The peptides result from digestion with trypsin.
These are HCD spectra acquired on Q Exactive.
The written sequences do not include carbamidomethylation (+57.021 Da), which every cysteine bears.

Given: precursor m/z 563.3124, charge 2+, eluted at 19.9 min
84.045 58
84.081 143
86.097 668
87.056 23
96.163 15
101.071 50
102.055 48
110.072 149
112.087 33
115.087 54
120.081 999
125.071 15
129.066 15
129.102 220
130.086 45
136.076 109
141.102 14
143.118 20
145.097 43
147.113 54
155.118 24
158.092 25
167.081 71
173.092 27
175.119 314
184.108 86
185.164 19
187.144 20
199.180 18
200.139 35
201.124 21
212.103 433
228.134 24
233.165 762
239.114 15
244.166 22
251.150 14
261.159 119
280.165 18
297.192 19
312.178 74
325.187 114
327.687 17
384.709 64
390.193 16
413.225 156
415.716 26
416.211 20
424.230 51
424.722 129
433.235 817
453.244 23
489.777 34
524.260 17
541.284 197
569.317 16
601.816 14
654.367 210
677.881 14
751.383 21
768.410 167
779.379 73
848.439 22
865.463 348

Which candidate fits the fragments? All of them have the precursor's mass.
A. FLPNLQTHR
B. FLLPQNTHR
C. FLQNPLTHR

(A)
b and y ions with a match: 12 for A, 7 for B and 7 for C.

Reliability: high
Assignments:
mz,ion
120.081,imm. F
433.235,y7++
233.165,a2
86.097,imm. L/I
212.103,int(PN)
865.463,y7
175.119,y1
654.367,y5
541.284,y4
768.410,y6
413.225,y3
110.072,imm. H
424.722,y7-NH3++
261.159,b2
325.187,int(LPN)
184.108,int(PN-CO)
312.178,y2
384.709,y6++
84.045,imm. Q-NH3
424.230,y7-H2O++
101.071,imm. Q
200.139,int(NL-CO)
489.777,y8++
112.087,imm. R-NH3
158.092,y1-NH3
228.134,int(NL)
87.056,imm. N
453.244,int(PNLQ)
848.439,y7-NH3
751.383,y6-NH3
524.260,y4-NH3
327.687,y5++
239.114,int(TH)